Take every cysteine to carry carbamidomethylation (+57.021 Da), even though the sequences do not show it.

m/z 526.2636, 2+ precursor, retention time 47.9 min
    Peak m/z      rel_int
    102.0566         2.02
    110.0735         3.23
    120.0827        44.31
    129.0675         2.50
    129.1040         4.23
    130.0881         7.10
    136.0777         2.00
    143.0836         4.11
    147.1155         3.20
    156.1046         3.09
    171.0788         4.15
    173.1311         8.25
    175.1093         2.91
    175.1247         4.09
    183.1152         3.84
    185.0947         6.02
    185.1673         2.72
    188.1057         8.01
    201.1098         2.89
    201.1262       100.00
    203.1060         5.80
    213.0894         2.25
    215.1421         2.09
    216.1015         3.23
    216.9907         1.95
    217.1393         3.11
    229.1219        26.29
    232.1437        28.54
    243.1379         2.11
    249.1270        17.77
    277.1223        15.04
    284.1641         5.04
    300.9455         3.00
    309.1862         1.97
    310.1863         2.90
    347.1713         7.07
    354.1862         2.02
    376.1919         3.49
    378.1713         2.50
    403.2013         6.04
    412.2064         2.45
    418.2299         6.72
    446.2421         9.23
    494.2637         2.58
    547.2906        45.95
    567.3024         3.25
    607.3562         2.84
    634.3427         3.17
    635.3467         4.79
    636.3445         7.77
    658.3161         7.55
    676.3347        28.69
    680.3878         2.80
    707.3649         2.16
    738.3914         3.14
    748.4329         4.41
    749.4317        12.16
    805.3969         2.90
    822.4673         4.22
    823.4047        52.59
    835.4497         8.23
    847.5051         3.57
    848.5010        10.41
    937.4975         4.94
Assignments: y2+ = 232.1437; y3+ = 347.1713; y4+ = 446.2421; y5+ = 547.2906; y6+ = 676.3347; y7+ = 823.4047; y7++ = 412.2064; b2+ = 229.1219; b3+ = 376.1919; y7-H2O+ = 805.3969; y7-H2O++ = 403.2013; a2+ = 201.1262; internal FE-CO = 249.1270; internal FE = 277.1223; internal FET = 378.1713; imm(E) = 102.0566; imm(F) = 120.0827
Match: DIFETVDGR (99%)
PTMs: none
Formula: C45H70N12O17
Calculated mass: 1050.4982 Da
Mass error: +13.7 ppm
Bonds covered: 6 of 8
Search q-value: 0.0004
Protein match: Ribonuclease J (rnjA, A0A1D2KE14)
Organism: Brochothrix thermosphacta
Neutral mass: 1050.513 Da
Looks chimeric with: NTPMLEAFK, 2+, precursor 525.78. Ions: y1+ = 147.1155; b2+ = 216.1015; y4+ = 494.2637; y5+ = 607.3562; y6+ = 738.3914; y7+ = 835.4497

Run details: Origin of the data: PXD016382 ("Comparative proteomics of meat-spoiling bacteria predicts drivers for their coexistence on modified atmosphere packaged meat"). Proteins were digested with trypsin. Data were collected with HCD fragmentation on Q Exactive HF-X.